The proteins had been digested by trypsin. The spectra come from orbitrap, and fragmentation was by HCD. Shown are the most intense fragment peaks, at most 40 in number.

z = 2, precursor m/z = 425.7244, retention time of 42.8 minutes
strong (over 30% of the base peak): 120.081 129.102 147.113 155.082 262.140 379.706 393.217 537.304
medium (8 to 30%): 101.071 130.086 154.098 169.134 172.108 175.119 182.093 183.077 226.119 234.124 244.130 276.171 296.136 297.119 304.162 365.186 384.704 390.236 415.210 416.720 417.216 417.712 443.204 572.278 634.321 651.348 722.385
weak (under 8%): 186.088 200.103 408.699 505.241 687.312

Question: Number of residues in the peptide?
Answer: 7 residues long.

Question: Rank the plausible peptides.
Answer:
#1 QANFKDK, 0.99

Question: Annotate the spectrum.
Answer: 101.071 [a1]; 120.081 [F immonium]; 129.102 [y1-H2O]; 130.086 [y1-NH3]; 147.113 [y1]; 172.108 [a2]; 182.093 [b2-H2O]; 183.077 [b2-NH3]; 186.088 [int(AN)]; 200.103 [b2]; 244.130 [y2-H2O]; 262.140 [y2]; 276.171 [int(FK)]; 296.136 [b3-H2O]; 297.119 [b3-NH3]; 390.236 [y3]; 416.720 [parent-H2O^2]; 417.216 [parent-NH3^2]; 443.204 [b4-H2O]; 505.241 [int(NFKD)]; 537.304 [y4]; 572.278 [b5-NH3]; 634.321 [y5-NH3]; 651.348 [y5]; 687.312 [b6-NH3]; 722.385 [y6]

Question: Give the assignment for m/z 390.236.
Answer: m/z: 390.236 | Ion: y3 | Description: the last 3 residues (KDK), charge 1+

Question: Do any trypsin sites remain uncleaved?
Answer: After K5; 1 in total.